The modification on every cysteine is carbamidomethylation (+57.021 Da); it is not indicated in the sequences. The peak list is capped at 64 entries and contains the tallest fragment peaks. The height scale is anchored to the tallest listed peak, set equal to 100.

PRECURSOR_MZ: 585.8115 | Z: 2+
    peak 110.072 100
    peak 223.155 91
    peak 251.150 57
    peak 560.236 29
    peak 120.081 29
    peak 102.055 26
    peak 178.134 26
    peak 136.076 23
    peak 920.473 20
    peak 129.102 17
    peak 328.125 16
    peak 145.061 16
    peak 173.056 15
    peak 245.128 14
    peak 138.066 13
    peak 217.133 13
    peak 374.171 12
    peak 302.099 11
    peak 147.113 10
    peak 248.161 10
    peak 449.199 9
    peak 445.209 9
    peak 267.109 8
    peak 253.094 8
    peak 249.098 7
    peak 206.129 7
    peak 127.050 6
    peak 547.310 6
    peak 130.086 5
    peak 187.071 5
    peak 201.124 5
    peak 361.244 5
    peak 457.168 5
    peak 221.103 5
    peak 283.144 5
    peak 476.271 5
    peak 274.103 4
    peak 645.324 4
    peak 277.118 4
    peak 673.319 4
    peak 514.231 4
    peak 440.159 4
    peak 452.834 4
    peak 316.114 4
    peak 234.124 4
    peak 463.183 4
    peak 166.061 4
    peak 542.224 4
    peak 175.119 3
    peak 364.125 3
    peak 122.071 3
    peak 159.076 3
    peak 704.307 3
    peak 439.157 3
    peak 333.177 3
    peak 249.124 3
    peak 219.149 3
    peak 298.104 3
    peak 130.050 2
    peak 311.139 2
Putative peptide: HLPFEADITK
Match probability: 99%
Elemental formula: C54H83N13O16
Matched intensity: 67%
Bonds covered: 6 of 9
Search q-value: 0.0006
Precursor neutral mass: 1169.608 Da
Peptide ends: one end was not made by the enzyme
Residues whose order the peaks leave open: H1-L2, P3-E5
Peaks accounted for: imm E = 102.055 | imm H = 110.072 | imm F = 120.081 | y1-18 = 129.102 | y1-17 = 130.086 | y1 = 147.113 | internal-AD-28 = 159.076 | internal-AD = 187.071 | internal-PF-28 = 217.133 | a2 = 223.155 | internal-PF = 245.128 | y2 = 248.161 | internal-FE-28 = 249.124 | b2 = 251.150 | internal-FE = 277.118 | internal-EAD-18 = 298.104 | internal-EAD = 316.114 | y3 = 361.244 | internal-PFE = 374.171 | internal-PFEA = 445.209 | internal-FEAD = 463.183 | y4 = 476.271 | y5 = 547.310 | internal-PFEAD = 560.236 | internal-PFEADI = 673.319 | y8 = 920.473

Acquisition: Organism of origin: Rattus norvegicus. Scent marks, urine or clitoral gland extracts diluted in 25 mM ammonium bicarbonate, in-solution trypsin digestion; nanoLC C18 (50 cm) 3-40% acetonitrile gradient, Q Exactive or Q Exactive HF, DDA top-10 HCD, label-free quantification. Experimental condition: method: nanoLC-MS/MS, data-dependent acquisition, label-free. Digestion enzyme: trypsin.